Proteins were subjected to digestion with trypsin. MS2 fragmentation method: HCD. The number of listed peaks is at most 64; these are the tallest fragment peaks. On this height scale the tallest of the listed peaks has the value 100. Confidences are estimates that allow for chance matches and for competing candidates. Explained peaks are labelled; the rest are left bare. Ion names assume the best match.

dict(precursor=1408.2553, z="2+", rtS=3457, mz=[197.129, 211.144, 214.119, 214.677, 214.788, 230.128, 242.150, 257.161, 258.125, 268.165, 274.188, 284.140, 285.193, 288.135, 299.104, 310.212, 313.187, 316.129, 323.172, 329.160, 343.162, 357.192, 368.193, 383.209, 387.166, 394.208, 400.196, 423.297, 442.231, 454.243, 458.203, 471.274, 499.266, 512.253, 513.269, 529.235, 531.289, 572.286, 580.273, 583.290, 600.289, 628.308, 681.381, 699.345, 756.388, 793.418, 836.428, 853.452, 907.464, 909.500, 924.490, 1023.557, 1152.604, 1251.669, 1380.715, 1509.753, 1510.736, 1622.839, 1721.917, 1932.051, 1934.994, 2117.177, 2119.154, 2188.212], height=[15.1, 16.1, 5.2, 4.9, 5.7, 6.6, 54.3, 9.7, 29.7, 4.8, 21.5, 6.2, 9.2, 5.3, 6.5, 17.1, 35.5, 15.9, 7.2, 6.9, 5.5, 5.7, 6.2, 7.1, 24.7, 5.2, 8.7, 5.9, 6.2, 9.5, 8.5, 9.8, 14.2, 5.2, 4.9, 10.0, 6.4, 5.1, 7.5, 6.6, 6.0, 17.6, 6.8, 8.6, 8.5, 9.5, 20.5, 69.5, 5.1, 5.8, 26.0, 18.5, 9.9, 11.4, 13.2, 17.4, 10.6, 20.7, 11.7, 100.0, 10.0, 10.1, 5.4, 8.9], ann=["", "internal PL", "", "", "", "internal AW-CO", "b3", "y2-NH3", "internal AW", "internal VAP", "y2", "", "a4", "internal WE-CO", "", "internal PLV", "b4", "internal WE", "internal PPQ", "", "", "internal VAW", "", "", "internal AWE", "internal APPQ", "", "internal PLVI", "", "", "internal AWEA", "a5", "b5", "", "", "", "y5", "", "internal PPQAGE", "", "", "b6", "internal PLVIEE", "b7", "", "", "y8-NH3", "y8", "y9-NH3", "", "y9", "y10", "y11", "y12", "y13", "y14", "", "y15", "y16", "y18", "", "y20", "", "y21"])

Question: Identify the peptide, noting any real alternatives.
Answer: AAVAWEAGKPLVIEEVEVAPPQAGEVR
How sure: confident, 99%

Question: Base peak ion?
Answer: m/z 1932.051 is assigned as y18, that is, the last 18 residues (PLVIEEVEVAPPQAGEVR), charge 1+.

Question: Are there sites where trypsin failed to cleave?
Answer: Missed sites: 0.